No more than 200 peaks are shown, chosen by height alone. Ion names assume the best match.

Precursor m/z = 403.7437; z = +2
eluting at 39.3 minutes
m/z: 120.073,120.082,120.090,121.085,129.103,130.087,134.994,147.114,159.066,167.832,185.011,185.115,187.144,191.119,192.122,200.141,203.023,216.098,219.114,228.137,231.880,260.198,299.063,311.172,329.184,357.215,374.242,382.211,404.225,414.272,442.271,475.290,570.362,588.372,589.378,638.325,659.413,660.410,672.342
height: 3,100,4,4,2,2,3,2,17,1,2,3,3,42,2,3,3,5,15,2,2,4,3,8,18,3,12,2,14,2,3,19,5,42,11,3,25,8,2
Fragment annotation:
mz,ion
120.082,imm F
121.085,imm F isotope
129.103,y1-18
130.087,y1-17
147.114,y1
191.119,a2
192.122,a2 isotope
200.141,internal-NI-28
216.098,internal-TN
219.114,b2
228.137,internal-NI
260.198,y2
311.172,internal-LTN-18
329.184,internal-LTN
357.215,y3-17
374.242,y3
442.271,internal-LTNI
475.290,y4
570.362,y5-18
588.372,y5
589.378,y5 isotope
659.413,y6
Interpretation: FALTNIK
Probability: 99%
Lower-ranked matches: nothing close
Formula: C38H63N9O10 | Precursor mass error: +3.8 ppm | Bond coverage: 6 of 6 | Organism: Homo sapiens | Order not fixed by the main ion series: none

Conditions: Derived from Homo sapiens. The enzyme used for digestion was trypsin. Fragmentation type: HCD.